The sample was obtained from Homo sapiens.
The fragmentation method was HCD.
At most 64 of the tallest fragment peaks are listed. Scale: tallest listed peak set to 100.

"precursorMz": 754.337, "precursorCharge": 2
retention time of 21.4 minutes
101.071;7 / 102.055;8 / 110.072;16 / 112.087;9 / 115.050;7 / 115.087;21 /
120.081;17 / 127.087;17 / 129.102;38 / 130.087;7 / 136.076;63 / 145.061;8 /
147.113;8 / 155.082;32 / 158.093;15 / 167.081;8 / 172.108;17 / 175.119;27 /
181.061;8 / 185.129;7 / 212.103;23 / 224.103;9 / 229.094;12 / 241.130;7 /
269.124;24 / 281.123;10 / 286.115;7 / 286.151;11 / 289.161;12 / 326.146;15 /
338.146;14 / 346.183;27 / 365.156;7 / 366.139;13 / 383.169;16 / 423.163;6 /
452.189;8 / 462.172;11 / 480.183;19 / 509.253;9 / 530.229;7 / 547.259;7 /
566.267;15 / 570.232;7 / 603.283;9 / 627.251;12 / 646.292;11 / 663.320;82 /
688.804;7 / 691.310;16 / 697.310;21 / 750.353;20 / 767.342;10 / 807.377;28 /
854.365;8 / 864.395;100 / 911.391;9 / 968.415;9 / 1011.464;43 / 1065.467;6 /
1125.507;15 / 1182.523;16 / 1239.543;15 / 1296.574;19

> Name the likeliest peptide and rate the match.
GGPGGGNFGGSPGYGGGR
Confidence in the match: 0.99
Lower-ranked matches: nothing close

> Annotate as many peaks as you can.
| m/z | ion |
|---|---|
| 175.119 | y1 |
| 289.161 | y3 |
| 346.183 | y4 |
| 566.267 | y6 |
| 663.320 | y7 |
| 750.353 | y8 |
| 807.377 | y9 |
| 864.395 | y10 |
| 1011.464 | y11 |
| 1125.507 | y12 |
| 1182.523 | y13 |
| 1239.543 | y14 |
| 1296.574 | y15 |
| 697.310 | y16++ |
| 115.050 | b2 |
| 212.103 | b3 |
| 269.124 | b4 |
| 326.146 | b5 |
| 383.169 | b6 |
| 158.093 | y1-NH3 |
| 646.292 | y7-NH3 |
| 688.804 | y16-NH3++ |
| 365.156 | b6-H2O |
| 480.183 | b7-NH3 |
| 627.251 | b8-NH3 |
| 241.130 | a4 |
| 127.087 | int GP-CO |
| 145.061 | int GS |
| 155.082 | int GP |
| 229.094 | int GGN |
| 286.115 | int GGGN |
| 112.087 | R-NH3 immonium |
| 120.081 | F immonium |
| 136.076 | Y immonium |

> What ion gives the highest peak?
m/z 864.395 is due to y10, that is, the last 10 residues (GGSPGYGGGR), charge 1+.